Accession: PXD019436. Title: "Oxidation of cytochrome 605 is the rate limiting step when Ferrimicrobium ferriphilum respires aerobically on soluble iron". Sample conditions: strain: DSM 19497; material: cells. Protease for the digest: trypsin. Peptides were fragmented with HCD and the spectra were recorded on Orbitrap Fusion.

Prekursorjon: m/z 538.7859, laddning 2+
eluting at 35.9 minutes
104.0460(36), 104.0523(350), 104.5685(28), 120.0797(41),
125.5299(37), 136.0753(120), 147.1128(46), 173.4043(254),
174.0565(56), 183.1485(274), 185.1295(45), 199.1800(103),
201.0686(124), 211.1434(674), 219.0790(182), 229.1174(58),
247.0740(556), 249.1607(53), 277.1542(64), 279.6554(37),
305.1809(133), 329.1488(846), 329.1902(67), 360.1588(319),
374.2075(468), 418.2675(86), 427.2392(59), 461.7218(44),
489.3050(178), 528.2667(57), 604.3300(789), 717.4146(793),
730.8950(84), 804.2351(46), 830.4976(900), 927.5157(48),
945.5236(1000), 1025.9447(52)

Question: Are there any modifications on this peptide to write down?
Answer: Nope.

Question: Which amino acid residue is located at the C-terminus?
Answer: Lysine (K).

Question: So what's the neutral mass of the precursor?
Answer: The expression (m/z − 1.00728) × 2 evaluates to 1075.557 Da.

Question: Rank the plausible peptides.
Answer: MDLLDAIGTK [99%]

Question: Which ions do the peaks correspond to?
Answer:
| m/z | ion |
|---|---|
| 147.1128 | y1 |
| 305.1809 | y3 |
| 418.2675 | y4 |
| 489.3050 | y5 |
| 604.3300 | y6 |
| 717.4146 | y7 |
| 830.4976 | y8 |
| 945.5236 | y9 |
| 247.0740 | b2 |
| 360.1588 | b3 |
| 927.5157 | y9-H2O |
| 219.0790 | a2 |
| 185.1295 | internal AI |
| 229.1174 | internal DL |
| 104.0523 | Imm-M |